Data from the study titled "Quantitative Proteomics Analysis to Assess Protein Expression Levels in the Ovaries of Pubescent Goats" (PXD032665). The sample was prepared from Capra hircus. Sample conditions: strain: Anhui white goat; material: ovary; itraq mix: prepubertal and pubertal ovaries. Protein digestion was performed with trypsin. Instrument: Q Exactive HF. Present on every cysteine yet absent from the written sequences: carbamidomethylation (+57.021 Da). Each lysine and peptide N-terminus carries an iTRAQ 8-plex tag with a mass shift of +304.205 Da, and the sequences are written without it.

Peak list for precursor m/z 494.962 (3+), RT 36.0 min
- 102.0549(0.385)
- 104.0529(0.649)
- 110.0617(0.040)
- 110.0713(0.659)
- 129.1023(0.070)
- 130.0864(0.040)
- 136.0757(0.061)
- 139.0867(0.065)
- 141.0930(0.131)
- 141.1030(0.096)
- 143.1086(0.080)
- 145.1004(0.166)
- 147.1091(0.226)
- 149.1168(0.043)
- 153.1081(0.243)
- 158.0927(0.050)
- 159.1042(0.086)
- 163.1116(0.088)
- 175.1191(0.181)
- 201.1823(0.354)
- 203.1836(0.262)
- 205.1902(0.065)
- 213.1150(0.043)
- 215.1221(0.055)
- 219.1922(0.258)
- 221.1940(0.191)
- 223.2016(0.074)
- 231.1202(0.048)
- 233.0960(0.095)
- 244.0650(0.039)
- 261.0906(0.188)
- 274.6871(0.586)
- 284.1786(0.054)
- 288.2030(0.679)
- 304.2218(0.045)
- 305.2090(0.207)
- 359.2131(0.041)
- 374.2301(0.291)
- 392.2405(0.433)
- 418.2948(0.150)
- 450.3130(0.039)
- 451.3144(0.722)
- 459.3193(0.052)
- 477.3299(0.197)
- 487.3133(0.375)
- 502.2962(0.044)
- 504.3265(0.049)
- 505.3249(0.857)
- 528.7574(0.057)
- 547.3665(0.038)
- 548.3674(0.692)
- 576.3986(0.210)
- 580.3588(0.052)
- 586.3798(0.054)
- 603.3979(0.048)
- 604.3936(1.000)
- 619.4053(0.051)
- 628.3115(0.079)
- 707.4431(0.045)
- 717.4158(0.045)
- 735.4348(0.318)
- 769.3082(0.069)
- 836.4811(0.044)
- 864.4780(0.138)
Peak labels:
102.0549 E immonium
104.0529 M immonium
233.0960 internal ME-CO
261.0906 internal ME
274.6871 y2++
305.2090 whole tag
392.2405 b1
451.3144 y1
477.3299 a2
487.3133 b2-H2O
505.3249 b2
548.3674 y2
576.3986 a3
586.3798 b3-H2O
604.3936 b3
619.4053 y3
707.4431 a4
717.4158 b4-H2O
735.4348 b4
836.4811 a5
864.4780 b5
Peptide matches:
1. SLVMEAPK | 99%
Modified residues: only the fixed ones
Molecular formula: C52[13C]14H115N15[15N]2O18S
Theoretical neutral mass: 1481.8737 Da
Matched intensity: 57%
Bond coverage: 7 of 7
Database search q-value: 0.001
Stretches of unproven order: none